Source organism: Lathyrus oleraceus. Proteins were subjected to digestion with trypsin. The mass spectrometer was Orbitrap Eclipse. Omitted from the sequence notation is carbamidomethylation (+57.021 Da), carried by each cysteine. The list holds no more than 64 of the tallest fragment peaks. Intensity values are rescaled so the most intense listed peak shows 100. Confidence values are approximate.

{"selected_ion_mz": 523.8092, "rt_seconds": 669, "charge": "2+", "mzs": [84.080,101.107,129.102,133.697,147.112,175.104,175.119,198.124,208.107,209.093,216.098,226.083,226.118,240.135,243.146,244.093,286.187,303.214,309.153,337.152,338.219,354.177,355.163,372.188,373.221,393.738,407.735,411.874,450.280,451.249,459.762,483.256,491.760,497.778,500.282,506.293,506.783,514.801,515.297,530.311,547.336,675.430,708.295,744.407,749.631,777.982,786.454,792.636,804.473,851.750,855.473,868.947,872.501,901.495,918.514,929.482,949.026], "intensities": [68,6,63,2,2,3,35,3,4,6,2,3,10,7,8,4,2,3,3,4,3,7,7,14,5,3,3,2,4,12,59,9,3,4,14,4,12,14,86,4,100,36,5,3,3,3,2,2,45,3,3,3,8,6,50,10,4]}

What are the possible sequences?
KNEKPFKR 99%

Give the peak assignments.
175.119 = y1, 303.214 = y2, 450.280 = y3, 547.336 = y4, 675.430 = y5, 338.219 = y5++, 804.473 = y6, 918.514 = y7, 459.762 = y7++, 243.146 = b2, 372.188 = b3, 500.282 = b4, 744.407 = b6, 872.501 = b7, 286.187 = y2-NH3, 530.311 = y4-NH3, 393.738 = y6-H2O++, 901.495 = y7-NH3, 451.249 = y7-NH3++, 226.118 = b2-NH3, 354.177 = b3-H2O, 355.163 = b3-NH3, 483.256 = b4-NH3, 855.473 = b7-NH3, 101.107 = a1, 514.801 = precursor-H2O++, 515.297 = precursor-NH3++, 216.098 = NE-CO internal, 226.083 = NE-H2O internal, 244.093 = NE internal, 373.221 = KPF internal, 84.080 = imm(K-NH3)

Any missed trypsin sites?
2 found, after K1 and K7.

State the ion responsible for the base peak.
m/z 547.336: y4, the last 4 residues (PFKR), charge 1+.

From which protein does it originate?
GYF domain-containing protein (KIW84_076767, A0A9D4VXE0, Pisum sativum), residues 182 to 189.

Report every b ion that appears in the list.
b2, b3, b4, b6 and b7.